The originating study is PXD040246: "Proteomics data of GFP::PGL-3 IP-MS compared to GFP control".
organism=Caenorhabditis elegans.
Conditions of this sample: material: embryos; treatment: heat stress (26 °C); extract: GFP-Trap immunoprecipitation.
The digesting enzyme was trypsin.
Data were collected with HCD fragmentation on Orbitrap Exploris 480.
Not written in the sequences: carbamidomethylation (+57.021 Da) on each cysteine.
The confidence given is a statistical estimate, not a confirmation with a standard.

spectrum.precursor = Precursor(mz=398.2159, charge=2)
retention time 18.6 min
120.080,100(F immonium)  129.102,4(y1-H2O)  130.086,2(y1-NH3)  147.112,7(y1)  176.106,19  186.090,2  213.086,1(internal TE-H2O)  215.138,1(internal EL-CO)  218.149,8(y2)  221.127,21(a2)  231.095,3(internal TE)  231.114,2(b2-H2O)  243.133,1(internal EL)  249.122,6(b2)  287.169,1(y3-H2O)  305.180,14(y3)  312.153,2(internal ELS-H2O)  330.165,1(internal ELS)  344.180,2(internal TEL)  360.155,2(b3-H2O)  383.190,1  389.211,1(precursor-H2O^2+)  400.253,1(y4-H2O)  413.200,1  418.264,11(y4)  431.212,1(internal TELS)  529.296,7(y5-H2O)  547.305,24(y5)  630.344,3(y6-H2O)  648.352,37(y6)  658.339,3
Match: FTELSAK
Confidence: 99%
Mods: none
Elemental formula: C36H58N8O12
Calculated mass: 794.4174 Da
Bonds covered: 6 of 6
Protein match: Probable elongation factor 1-gamma (eef-1G, P54412)
Taxon: Caenorhabditis elegans